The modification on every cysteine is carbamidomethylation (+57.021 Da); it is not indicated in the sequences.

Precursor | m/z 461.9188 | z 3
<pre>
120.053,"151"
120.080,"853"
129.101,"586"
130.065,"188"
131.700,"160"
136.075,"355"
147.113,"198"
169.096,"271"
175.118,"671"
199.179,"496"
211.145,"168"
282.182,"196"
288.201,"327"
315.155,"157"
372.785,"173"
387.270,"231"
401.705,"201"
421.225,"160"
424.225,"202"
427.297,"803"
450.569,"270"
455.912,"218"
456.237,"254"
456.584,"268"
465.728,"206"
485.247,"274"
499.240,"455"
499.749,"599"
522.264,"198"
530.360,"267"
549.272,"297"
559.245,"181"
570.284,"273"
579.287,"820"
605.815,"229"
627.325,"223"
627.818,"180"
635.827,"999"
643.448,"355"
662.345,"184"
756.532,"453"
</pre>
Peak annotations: 175.118: y1, 288.201: y2, 387.270: y3, 465.728: y8++, 522.264: y9++, 579.287: y10++, 635.827: y11++, 424.225: y11+++, 499.240: b9++, 570.284: y10-H2O++, 199.179: a2, 455.912: p-H2O+++, 456.237: p-NH3+++
Call: LINLHAPAEVLR with a calcium ion in place of two protons (+37.947 Da); the site is not settled
P(correct): 90%
Precursor neutral mass: 1382.735 Da

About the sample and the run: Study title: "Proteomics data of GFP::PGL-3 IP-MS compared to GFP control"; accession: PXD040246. The sample comes from Caenorhabditis elegans. The sample: material: embryos; treatment: heat stress (26 °C); extract: GFP-Trap immunoprecipitation. Proteins were cut into peptides with trypsin. The fragmentation method was HCD, and the measurements were made on Orbitrap Exploris 480.